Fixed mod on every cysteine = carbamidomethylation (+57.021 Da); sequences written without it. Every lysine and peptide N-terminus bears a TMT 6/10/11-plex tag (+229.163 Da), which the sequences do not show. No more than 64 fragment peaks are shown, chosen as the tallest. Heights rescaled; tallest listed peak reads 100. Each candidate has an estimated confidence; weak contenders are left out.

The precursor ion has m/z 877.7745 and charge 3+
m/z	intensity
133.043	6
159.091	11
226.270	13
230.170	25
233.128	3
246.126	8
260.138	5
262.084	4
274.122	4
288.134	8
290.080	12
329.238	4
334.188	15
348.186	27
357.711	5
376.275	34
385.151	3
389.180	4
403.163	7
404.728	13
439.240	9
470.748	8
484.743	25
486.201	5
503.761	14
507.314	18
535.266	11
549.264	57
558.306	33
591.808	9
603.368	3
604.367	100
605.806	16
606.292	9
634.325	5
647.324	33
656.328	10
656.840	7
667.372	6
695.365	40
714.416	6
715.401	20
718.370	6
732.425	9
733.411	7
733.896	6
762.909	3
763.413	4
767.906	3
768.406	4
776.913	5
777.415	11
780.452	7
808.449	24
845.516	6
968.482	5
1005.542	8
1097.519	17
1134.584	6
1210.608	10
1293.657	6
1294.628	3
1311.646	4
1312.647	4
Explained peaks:
133.043: C(cam) immonium
159.091: W immonium
230.170: cleaved tag
246.126: internal-IC-CO
260.138: internal-TW-CO
262.084: internal-CE-CO
274.122: internal-IC
288.134: internal-TW
290.080: internal-CE
329.238: b1
348.186: b4++
376.275: y1
385.151: internal-ICE-H2O
403.163: internal-ICE
404.728: b5++
484.743: b6++
507.314: y2
549.264: b7++
558.306: b3
604.367: y3
605.806: b8++
647.324: b9-H2O++
656.328: b9++
667.372: a4
695.365: b4
714.416: y4-H2O
715.401: y4-NH3
732.425: y4
767.906: y10++
768.406: y10++ M+1
780.452: a5
808.449: b5
845.516: y5
968.482: b6
1005.542: y6
1097.519: b7
1134.584: y7
1210.608: b8
1294.628: b9-NH3
1311.646: b9
1312.647: b9 M+1
Possible identities:
1. VNDHICEITWECLQPMK (0.99)
Modified residues: only the fixed ones
Error: -1.7 ppm
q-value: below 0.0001
From protein: Fibronectin type-III domain-containing protein 3A (FNDC3A, Q9Y2H6)
Location: 1058-1074

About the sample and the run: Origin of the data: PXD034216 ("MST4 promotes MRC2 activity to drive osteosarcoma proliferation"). Sample species: Homo sapiens. Sample details: strain: SaOS-2; material: osteosarcoma cells; tmt mix: MST4 overexpression and empty vector control, three replicates each. The proteins were cleaved with trypsin. Instrument: Orbitrap Fusion, HCD.